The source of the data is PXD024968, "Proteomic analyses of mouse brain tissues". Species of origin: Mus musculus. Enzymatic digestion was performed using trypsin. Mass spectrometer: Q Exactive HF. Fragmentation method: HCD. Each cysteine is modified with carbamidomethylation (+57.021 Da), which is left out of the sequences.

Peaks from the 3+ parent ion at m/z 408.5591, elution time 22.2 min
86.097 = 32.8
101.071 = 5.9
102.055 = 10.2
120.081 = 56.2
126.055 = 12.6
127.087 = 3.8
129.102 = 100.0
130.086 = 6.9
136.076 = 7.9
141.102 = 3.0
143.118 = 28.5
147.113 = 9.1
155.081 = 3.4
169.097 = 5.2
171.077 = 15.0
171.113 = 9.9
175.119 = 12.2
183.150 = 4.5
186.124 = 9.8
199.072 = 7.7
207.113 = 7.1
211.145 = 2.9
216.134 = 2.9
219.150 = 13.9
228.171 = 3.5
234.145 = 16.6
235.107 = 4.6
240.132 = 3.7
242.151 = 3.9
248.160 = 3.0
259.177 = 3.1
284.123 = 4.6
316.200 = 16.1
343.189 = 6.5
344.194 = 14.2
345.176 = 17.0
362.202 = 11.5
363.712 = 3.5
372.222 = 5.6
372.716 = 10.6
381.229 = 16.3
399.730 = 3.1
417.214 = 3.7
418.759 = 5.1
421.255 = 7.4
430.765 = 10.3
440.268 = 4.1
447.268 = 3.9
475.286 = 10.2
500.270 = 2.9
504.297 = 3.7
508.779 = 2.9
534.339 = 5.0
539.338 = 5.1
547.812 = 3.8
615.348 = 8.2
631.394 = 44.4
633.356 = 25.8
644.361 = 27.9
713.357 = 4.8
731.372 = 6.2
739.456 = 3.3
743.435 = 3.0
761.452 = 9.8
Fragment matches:
y1 +K 147.11
y2 +S 234.15
y3 +Q 362.20
y4 +I 475.29
y6 +GT 633.36
y7 +K 761.45
y7++ 381.23
y8++ +V 430.77
y9++ +F 504.30
y10++ +S 547.81
y1-H2O 129.10
y1-NH3 130.09
y2-H2O 216.13
y3-H2O 344.19
y3-NH3 345.18
y6-H2O 615.35
y7-H2O 743.44
y7-H2O++ 372.22
y7-NH3++ 372.72
b2-H2O 199.07
b7-H2O 731.37
a1 102.06
int(KG) 186.12
int(SF-CO) 207.11
int(VK) 228.17
int(SF) 235.11
int(IQ) 242.15
imm(L/I) 86.10
imm(Q) 101.07
imm(F) 120.08
Candidate: ESFVKGTIQSK 0.99
Molecular formula: C54H90N14O18; Calculated mass: 1222.6558 Da; Precursor error: -0.2 ppm; Share of listed intensity explained: 60%; Species: Mus musculus; Measured neutral mass: 1222.655 Da; Residues the ladder does not order: G6-T7